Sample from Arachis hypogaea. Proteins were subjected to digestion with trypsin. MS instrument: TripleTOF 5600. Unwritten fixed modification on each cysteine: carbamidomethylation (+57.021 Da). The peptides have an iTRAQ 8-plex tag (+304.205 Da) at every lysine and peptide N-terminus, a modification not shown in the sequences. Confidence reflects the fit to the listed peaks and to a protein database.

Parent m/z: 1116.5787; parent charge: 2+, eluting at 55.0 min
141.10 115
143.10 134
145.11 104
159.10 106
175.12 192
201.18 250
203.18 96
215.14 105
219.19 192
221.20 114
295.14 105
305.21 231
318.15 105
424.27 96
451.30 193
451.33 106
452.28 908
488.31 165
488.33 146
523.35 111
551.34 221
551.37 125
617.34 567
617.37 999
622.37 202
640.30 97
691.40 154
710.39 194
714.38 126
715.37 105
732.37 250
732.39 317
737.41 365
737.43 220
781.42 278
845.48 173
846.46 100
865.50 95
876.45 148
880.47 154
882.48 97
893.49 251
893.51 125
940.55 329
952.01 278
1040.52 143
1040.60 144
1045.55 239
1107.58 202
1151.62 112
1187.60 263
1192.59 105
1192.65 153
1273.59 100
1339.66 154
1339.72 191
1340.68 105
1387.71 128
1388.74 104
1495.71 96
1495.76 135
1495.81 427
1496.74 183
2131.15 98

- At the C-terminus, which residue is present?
  Arginine, R.

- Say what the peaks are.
  175.12 = y1 +R | 488.31 = y4 +VLT | 617.37 = y5 +E | 732.39 = y6 +N(deam) | 845.48 = y7 +L | 1045.55 = y9 +AE | 1495.76 = y13 | 452.28 = b1 +F | 551.34 = b2 +V | 737.41 = b4 +AD | 893.51 = b6 +GV | 1387.71 = b10 | 714.38 = y6-H2O | 715.37 = y6-NH3 | 523.35 = a2 | 1107.58 = parent-H2O^2+ | 305.21 = tag ion

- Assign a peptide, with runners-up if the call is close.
  FVADGVFFAELN(deam)EVLTR (confidence 0.98)

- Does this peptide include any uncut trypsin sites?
  None.

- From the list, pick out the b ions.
  b1, b2, b4, b6 and b10.